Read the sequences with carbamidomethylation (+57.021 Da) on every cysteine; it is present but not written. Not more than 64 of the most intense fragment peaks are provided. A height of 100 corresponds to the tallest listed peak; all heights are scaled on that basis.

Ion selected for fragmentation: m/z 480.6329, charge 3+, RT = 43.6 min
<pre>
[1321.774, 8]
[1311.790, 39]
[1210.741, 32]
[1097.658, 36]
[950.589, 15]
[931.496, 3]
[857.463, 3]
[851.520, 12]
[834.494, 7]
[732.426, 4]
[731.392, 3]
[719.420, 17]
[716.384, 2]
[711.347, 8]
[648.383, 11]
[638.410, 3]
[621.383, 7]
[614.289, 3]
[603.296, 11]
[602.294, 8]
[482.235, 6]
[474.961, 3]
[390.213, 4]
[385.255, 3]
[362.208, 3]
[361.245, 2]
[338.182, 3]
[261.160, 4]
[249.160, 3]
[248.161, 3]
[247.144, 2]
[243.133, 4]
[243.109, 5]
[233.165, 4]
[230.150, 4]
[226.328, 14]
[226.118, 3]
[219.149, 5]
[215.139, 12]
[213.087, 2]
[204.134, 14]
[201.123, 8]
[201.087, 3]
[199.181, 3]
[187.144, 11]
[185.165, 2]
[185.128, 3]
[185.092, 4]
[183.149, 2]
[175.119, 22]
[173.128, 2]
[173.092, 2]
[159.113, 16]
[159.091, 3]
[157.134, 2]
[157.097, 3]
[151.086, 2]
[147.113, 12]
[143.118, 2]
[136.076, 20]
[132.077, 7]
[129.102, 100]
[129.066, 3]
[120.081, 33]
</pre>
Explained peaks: 120.08 [imm(F)], 175.12 [y(1)], 230.15 [b(2)], 362.21 [internal TIF], 385.26 [y(3)], 474.96 [parent-NH3 3+], 621.38 [y(5)-NH3], 638.41 [y(5)], 834.49 [y(8)-NH3], 851.52 [y(8)], 950.59 [y(9)], 1097.66 [y(10)], 1210.74 [y(11)], 1311.79 [y(12)]
Rank 1: KTIFVGGVPRPLR (0.99)
Formula: C67H114N20O15
Calculated mass: 1438.8773 Da
Matched intensity: 36%
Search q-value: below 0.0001
Neutral mass: 1438.877 Da
Residues the ladder does not order: G6-V8, P9-R10, P11-L12

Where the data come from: Sample from Rattus norvegicus. The study asks how androgen deprivation by orchiectomy changes the visual cortex proteome of male Brown Norway rats. It also tests whether brain-targeted estradiol delivery from DHED prodrug eye drops reverses these changes. The discovery comparison is intact (naive) versus orchiectomized rats, n=5 each; a second set compares orchiectomized rats given DHED or vehicle eye drops for 21 days. Visual cortex homogenized in 8 M urea, reduced, alkylated, trypsin digested, C18 cleanup; nanoLC on PepMap Neo C18 with Orbitrap Exploris 480, positive mode, DDA (90 min gradient) and DIA (60 min, variable 8 m/z windows). Sample conditions: strain: Brown Norway; material: visual cortex; treatment: orchiectomy. Digestion enzyme: trypsin. The experiment used Orbitrap Exploris 480 as its mass spectrometer.